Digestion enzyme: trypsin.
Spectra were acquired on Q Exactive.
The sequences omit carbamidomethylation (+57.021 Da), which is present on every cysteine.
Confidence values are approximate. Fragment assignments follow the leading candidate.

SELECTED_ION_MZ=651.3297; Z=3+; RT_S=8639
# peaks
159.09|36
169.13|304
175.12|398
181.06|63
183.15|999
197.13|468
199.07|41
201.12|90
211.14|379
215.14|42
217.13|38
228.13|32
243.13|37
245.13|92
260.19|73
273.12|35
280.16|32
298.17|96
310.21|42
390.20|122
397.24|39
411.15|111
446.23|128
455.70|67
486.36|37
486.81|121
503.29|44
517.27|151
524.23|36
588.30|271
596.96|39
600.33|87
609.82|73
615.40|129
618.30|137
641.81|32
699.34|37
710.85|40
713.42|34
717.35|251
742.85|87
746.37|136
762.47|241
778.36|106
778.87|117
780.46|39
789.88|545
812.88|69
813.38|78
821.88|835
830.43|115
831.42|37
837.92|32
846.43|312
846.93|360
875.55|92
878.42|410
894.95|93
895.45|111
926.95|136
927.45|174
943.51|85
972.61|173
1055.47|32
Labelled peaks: 175.12 (y1 +R), 446.23 (y4 +GVD), 517.27 (y5 +A), 588.30 (y6 +A), 717.35 (y7 +E), 830.43 (y8 +L), 943.51 (y9 +L), 699.34 (y13^2), 742.85 (y14^2 +S), 778.36 (y15^2 +A), 821.88 (y16^2 +S), 878.42 (y17^2 +I), 926.95 (y18^2 +P), 618.30 (y18^3), 197.13 (b2 +VP), 310.21 (b3 +I), 397.24 (b4 +S), 273.12 (y2-NH3), 710.85 (y14-CH4SO^2), 746.37 (y15-CH4SO^2), 789.88 (y16-CH4SO^2), 812.88 (y16-H2O^2), 813.38 (y16-NH3^2), 846.43 (y17-CH4SO^2), 894.95 (y18-CH4SO^2), 169.13 (a2), 183.15 (int PI-CO), 201.12 (int IS), 211.14 (int PI), 215.14 (int LE-CO), 228.13 (int AGV), 243.13 (int LE), 280.16 (int PIS-H2O), 298.17 (int PIS), 778.87 (y15^2+i), 846.93 (y17-CH4SO^2+i), 895.45 (y18-CH4SO^2+i), 927.45 (y18^2+i)
Leading candidate: VPISASDVAM[+15.9949]LLEAAGVDR, carrying a sodium ion in place of a proton (+21.982 Da) at an undetermined site (0.90)
Observed mass: 1950.967 Da